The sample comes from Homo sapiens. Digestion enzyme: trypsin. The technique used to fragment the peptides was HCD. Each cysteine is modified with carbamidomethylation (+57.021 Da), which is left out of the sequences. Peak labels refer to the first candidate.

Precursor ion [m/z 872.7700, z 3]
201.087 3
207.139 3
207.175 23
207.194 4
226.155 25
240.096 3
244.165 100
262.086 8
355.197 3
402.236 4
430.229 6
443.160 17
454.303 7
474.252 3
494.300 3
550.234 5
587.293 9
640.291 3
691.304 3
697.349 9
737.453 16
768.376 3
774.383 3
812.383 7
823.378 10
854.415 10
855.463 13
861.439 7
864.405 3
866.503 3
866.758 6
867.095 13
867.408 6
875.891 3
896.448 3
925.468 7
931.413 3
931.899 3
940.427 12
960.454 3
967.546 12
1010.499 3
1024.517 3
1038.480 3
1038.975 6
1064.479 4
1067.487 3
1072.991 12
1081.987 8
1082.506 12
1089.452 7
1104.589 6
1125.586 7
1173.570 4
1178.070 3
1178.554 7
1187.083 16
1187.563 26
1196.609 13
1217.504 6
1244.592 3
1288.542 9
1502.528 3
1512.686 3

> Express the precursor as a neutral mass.
2615.288 Da, obtained as 3 × (m/z − 1.00728).

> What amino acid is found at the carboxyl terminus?
Lysine, K.

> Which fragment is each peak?
- y2, 244.165
- y4, 454.303
- y7, 737.453
- y8, 866.503
- y9, 967.546
- y10, 1104.589
- y24²⁺, 1244.592
- b2, 226.155
- b3, 355.197
- b6, 697.349
- b7, 768.376
- b8, 896.448
- b9, 1010.499
- b15, 1512.686
- b17²⁺, 875.891
- b18²⁺, 940.427
- b20²⁺, 1038.480
- b21²⁺, 1081.987
- b23²⁺, 1187.083
- y23-NH3²⁺, 1187.563
- b12-NH3, 1178.554
- b18-H2O²⁺, 931.413
- b18-NH3²⁺, 931.899
- b21-H2O²⁺, 1072.991
- b23-H2O²⁺, 1178.070
- parent-H2O³⁺, 866.758
- parent-NH3³⁺, 867.095
- internal AE, 201.087
- internal PVSPI, 494.300
- internal PENEVA, 640.291
- b20²⁺ isotope, 1038.975

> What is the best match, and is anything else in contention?
KPENEVAQNGGAETSHTEPVSPIPK [0.99]

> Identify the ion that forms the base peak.
m/z 244.165, ion y2, the last 2 residues (PK), charge 1+.

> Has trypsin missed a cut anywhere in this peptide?
None.

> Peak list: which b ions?
b2, b3, b6, b7, b8, b9, b15, b17, b18, b20, b21 and b23.